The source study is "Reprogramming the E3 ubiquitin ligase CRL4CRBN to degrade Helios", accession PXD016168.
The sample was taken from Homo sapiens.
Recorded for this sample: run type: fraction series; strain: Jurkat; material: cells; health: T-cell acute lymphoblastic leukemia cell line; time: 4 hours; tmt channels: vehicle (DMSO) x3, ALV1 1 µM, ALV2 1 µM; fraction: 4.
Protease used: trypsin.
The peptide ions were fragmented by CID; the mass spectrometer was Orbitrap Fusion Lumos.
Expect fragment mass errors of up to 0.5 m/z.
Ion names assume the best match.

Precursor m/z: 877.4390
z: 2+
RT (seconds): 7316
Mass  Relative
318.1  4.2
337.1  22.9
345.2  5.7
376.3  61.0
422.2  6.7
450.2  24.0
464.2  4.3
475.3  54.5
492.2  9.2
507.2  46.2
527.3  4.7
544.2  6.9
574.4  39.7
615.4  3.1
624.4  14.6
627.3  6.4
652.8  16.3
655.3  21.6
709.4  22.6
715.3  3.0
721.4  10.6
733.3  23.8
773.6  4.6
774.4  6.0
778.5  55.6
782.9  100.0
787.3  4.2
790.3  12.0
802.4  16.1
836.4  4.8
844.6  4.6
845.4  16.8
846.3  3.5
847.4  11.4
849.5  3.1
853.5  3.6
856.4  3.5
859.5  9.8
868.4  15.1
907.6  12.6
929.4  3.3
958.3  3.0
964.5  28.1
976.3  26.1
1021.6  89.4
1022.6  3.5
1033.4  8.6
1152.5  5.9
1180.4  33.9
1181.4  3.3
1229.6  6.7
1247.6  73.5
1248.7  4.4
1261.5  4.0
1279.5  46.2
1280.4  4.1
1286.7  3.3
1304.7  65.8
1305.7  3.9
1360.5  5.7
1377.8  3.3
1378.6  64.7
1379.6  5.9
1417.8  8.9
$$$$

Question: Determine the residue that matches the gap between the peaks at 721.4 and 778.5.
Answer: The gap is 57.1, which matches glycine (G), residue mass 57.0.

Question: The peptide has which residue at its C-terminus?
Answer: It is lysine (K).

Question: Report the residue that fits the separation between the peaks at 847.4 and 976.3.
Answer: The observed gap, 128.9, agrees with the residue mass of glutamate (E), 129.0.

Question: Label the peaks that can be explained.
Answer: y1 +K(+229.16) = 376.3, y2 +V = 475.3, y3 +V = 574.4, y4 +F = 721.4, y5 +G = 778.5, y6 +E = 907.6, y7 +G = 964.5, y8 +G = 1021.6, y10 +PE = 1247.6, y10++ = 624.4, y11 +G = 1304.7, y11++ = 652.8, y12 +L = 1417.8, y12++ = 709.4, y13++ +M(+15.99) = 782.9, b2 +(+42.01)-M(+15.99)M(+15.99) = 337.1, b3 +L = 450.2, b4 +G = 507.2, b6 +PE = 733.3, b7 +G = 790.3, b8 +G = 847.4, b9 +E = 976.3, b10 +G = 1033.4, b11 +F = 1180.4, b12 +V = 1279.5, b13 +V = 1378.6, y10-H2O = 1229.6, y10-H2O++ = 615.4, y11-H2O = 1286.7, b6-H2O = 715.3, b9-H2O = 958.3, b12-H2O = 1261.5, b13-H2O = 1360.5, a3 = 422.2, a11 = 1152.5, prec-H2O++ = 868.4, y8 M+1 = 1022.6, b11 M+1 = 1181.4, y10 M+1 = 1248.7, b12 M+1 = 1280.4, y11 M+1 = 1305.7, b13 M+1 = 1379.6

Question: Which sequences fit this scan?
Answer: (+42.01)-M(+15.99)M(+15.99)LGPEGGEGFVVK(+229.16)
Est. probability: 0.99

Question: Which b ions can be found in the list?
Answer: b2, b3, b4, b6, b7, b8, b9, b10, b11, b12 and b13.